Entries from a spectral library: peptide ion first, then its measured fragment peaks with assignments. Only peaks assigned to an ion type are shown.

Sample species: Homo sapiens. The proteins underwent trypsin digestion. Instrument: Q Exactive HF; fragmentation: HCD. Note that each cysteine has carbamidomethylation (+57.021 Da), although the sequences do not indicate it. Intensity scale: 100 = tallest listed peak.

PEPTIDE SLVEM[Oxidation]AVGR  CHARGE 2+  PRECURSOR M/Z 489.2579
173.128	100	a2
175.119	15	y1
201.123	51	b2
232.140	13	y2
331.208	4	y3
402.245	14	y4
485.283	12	y5-CH4SO
549.281	16	y5
614.325	33	y6-CH4SO
660.316	3	y6-H2O
678.324	24	y6
713.394	35	y7-CH4SO
777.392	19	y7
Estimated probability: 0.99

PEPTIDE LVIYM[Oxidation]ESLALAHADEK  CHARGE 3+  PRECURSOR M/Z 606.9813
129.102	17	y1-H2O
130.086	21	y1-NH3
136.076	77	imm Y
147.113	33	y1
185.165	100	a2
213.159	74	b2
258.144	24	y2-H2O
276.155	18	y2
462.222	13	y4
599.279	24	y5
670.315	28	y6
783.401	16	y7
854.439	36	y8
1054.557	21	y10
1183.600	22	y11
Estimated probability: 0.99

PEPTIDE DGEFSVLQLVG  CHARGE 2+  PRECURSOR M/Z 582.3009
120.081	61	imm F
145.061	23	a2
173.056	56	b2
175.107	93	y2
284.089	21	b3-H2O
302.098	100	b3
334.141	21	internal GEF
341.219	34	internal VLQ
355.234	31	internal LQL
428.252	17	internal SVLQ
449.165	16	b4
518.189	35	b5-H2O
536.203	13	b5
617.255	71	b6-H2O
635.268	46	b6
730.343	18	b7-H2O
748.352	45	b7
858.400	24	b8-H2O
Estimated probability: 0.99